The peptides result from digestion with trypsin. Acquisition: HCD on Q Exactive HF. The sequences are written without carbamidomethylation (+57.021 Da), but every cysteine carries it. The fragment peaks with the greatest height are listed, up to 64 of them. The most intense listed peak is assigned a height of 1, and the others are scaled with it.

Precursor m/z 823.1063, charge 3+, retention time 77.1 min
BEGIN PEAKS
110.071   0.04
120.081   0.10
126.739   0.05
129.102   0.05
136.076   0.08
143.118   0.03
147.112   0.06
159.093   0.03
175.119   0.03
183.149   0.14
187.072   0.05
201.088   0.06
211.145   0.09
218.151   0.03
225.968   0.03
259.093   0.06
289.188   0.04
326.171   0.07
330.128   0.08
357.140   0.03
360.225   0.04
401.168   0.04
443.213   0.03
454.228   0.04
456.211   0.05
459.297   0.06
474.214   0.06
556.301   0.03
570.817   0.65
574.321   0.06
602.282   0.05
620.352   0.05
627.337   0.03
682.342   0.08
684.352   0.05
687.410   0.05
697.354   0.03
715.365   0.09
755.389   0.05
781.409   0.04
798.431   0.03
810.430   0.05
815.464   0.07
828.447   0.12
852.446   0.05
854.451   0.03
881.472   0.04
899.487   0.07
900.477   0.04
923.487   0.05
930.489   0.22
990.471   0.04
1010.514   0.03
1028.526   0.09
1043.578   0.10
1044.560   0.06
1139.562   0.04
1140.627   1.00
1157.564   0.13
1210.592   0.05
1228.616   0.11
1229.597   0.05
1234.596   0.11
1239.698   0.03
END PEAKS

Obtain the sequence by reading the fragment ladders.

The precursor's neutral mass is 2466.297 Da, given m/z 823.1063 and charge 3+.

y ions: C-terminus first, starting mass water plus a proton (19.018):
y1 147.112: +128.094 = K
y2 218.151: +71.039 = A
y3 289.188: +71.037 = A
y4 360.225: +71.037 = A
y5 459.297: +99.072 = V
y6 574.321: +115.024 = D
y7 687.410: +113.089 = L/I
y8 815.464: +128.054 = Q
y9 930.489: +115.025 = D
y10 1043.578: +113.089 = L/I
y11 1140.627: +97.049 = P
y12 1239.698: +99.071 = V
Taking the last y ion from MH+ leaves 1227.61 = an open gap

From the N-terminus, the b series, with one proton (1.007) as its origin:
b? 187.072: +186.065 = a gap consistent with W, or A + D, or E + G
b? 474.214: +287.142 = a gap consistent with M + R, or T + W
b? 602.282: +128.068 = Q
b? 715.365: +113.083 = L/I
b? 828.447: +113.082 = L/I
b? 899.487: +71.040 = A
b? 1028.526: +129.039 = E
b? 1157.564: +129.038 = E
b? 1228.616: +71.052 = A

What the steps support is {186.065}{287.142}QLLAEEAVPLDQLDVAAAK; they leave the rest open. L = Leu or Ile.

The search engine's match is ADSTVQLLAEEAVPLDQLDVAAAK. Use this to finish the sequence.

Gap 186.065 -> AD (186.064)
Gap 287.142 -> STV (287.148)
Its calculated mass is 2466.285 Da, and the precursor gives 2466.297.

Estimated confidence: confident, 99%
Ion assignments: [(129.102, "y1-18"), (147.112, "y1"), (183.149, "internal PL-28"), (187.072, "b2"), (201.088, "internal AE"), (211.145, "internal PL"), (218.151, "y2"), (259.093, "internal EE"), (289.188, "y3"), (326.171, "internal PLD"), (330.128, "internal AEE"), (357.140, "b4-18"), (360.225, "y4"), (401.168, "internal AEEA"), (443.213, "internal LAEE"), (454.228, "internal PLDQ"), (456.211, "b5-18"), (459.297, "y5"), (474.214, "b5"), (570.817, "y11^2"), (574.321, "y6"), (602.282, "b6"), (620.352, "y12^2"), (682.342, "internal PLDQLD"), (687.410, "y7"), (697.354, "b7-18"), (715.365, "b7"), (798.431, "y8-17"), (810.430, "b8-18"), (815.464, "y8"), (828.447, "b8"), (881.472, "b9-18"), (899.487, "b9"), (930.489, "y9"), (1010.514, "b10-18"), (1028.526, "b10"), (1043.578, "y10"), (1139.562, "b11-18"), (1140.627, "y11"), (1157.564, "b11"), (1210.592, "b12-18"), (1228.616, "b12"), (1239.698, "y12")]